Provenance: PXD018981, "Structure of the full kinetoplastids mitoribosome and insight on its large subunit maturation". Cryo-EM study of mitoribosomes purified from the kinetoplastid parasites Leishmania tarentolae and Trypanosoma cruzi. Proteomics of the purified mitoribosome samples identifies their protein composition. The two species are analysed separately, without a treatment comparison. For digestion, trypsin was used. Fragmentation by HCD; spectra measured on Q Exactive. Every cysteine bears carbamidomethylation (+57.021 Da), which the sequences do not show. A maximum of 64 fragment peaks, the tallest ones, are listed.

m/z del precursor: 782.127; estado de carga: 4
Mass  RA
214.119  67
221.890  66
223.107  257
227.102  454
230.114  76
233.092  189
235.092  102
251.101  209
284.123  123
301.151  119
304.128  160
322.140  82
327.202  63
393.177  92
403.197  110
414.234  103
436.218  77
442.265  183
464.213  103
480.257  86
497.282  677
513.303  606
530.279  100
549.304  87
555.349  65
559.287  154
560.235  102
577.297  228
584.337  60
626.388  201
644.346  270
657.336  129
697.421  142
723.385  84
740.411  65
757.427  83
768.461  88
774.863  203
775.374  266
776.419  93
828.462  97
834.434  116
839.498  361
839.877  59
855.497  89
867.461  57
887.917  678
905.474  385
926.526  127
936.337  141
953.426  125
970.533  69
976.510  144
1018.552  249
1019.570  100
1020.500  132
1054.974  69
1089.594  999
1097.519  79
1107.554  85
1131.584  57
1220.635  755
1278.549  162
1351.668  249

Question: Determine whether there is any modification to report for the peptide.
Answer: None to report.

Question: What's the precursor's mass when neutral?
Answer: (m/z − 1.00728) × 4 = 3124.479 Da.

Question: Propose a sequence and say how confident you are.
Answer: YSAAALKEALAMMPEGFETCDVSRPPQR [firm, 99%]

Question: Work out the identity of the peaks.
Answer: int. AAA at 214.119, a2 at 223.107, int. PE at 227.102, int. SAA at 230.114, b2-18 at 233.092, b2 at 251.101, int. PEG at 284.123, int. SAAA at 301.151, b3-18 at 304.128, b3 at 322.140, int. AAAL at 327.202, b4 at 393.177, a5 at 436.218, int. ALKE at 442.265, b5 at 464.213, y4-17 at 480.257, y4 at 497.282, a6 at 549.304, b6-18 at 559.287, int. PEGFE at 560.235, b6 at 577.297, y6-17 at 723.385, y6 at 740.411, y13^2 at 774.863, b8 at 834.434, y15^2 at 887.917, b9 at 905.474, y16^2 at 953.426, b10 at 1018.552, b11 at 1089.594, y9-17 at 1097.519, b12 at 1220.635, b13 at 1351.668

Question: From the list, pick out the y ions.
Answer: y4, y6, y13, y15 and y16.

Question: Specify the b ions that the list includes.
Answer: b2, b3, b4, b5, b6, b8, b9, b10, b11, b12 and b13.

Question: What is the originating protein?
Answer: Uncharacterized protein (LtaPh_2824300, A0A640KLN4, Leishmania tarentolae), residues 78 to 105.

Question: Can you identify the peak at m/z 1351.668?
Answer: You are looking at b13 at m/z 1351.668, which corresponds to the first 13 residues (YSAAALKEALAMM), charge 1+.